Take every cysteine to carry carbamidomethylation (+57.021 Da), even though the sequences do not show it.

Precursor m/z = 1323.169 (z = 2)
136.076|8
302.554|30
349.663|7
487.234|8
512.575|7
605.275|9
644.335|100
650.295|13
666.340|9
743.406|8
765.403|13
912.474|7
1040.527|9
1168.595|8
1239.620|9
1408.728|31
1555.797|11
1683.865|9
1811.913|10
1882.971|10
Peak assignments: 644.335 -> y_6; 743.406 -> y_7 +V; 1408.728 -> y_13; 1555.797 -> y_14 +F; 1683.865 -> y_16 +GA; 1811.913 -> y_18 +GA; 1882.971 -> y_19 +A; 650.295 -> b_7; 666.340 -> int. PAVNFH; 136.076 -> immonium Y
Sequences that fit: {"AVYGGMAIAGAGAFPAVNFHVPSQNAK": 0.90}
PTMs: none; Formula: C120H181N33O33S; Backbone bonds with an ion: 8 of 26; From protein: Taxadien-5-alpha-ol O-acetyltransferase (KK1_007108, A0A151U534); Order taken from the database: A1-A7, G10-A11, G12-A13, P15-H20, P22-K27

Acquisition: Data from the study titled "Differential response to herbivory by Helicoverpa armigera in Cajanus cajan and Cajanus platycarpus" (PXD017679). Source organism: Cajanus cajan. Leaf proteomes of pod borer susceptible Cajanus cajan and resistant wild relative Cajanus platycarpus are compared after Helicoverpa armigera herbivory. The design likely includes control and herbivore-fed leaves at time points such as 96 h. Recorded for this sample: material: leaf. Proteolysis: trypsin. Instrument of acquisition: Q Exactive HF.